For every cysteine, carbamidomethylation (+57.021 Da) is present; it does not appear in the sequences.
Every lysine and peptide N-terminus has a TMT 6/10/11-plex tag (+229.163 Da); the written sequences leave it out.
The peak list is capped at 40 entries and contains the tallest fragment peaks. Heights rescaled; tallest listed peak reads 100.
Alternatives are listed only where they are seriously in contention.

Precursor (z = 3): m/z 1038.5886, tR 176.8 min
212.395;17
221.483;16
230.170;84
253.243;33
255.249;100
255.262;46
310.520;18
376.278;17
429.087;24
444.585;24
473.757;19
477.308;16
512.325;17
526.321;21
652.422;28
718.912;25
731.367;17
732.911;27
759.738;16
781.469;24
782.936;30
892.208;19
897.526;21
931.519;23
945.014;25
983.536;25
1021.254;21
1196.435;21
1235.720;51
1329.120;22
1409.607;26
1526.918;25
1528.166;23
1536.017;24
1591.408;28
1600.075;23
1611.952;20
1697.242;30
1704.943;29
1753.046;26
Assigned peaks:
m/z 376.278: y1 +K
m/z 652.422: y3 +IY
m/z 781.469: y4 +E
m/z 983.536: y6 +MA
m/z 526.321: b5²⁺
m/z 1235.720: b7 +PS
m/z 782.936: b10²⁺ +PMT
m/z 931.519: b13²⁺ +PVT
m/z 230.170: whole tag
Interpretation: SMVFKPSPMTPVTAVVMAEIYK
Chance of being right: 90%
Formula: C135[13C]12H240N27[15N]3O36S3; Monoisotopic mass: 3112.7347 Da; Precursor mass error: +3.0 ppm; Matched intensity: 28%; From protein: Aldehyde dehydrogenase 9 family, member A1a, tandem duplicate 2 (A0A3Q2CWT6); Location: 187-208; Species: Cyprinodon variegatus; Measured neutral mass: 3112.744 Da; Termini: one end was not made by the enzyme

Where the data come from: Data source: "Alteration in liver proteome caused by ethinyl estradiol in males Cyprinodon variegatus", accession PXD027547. Source organism: Cyprinodon variegatus. The sample: run type: fraction series; material: liver; sex: male; TMT mix: 5 ethinyl estradiol 100 ng/L pools and 5 solvent control (DMSO) pools; time: 7 days exposure. Digestion was done with trypsin. Recorded on LTQ Orbitrap Elite.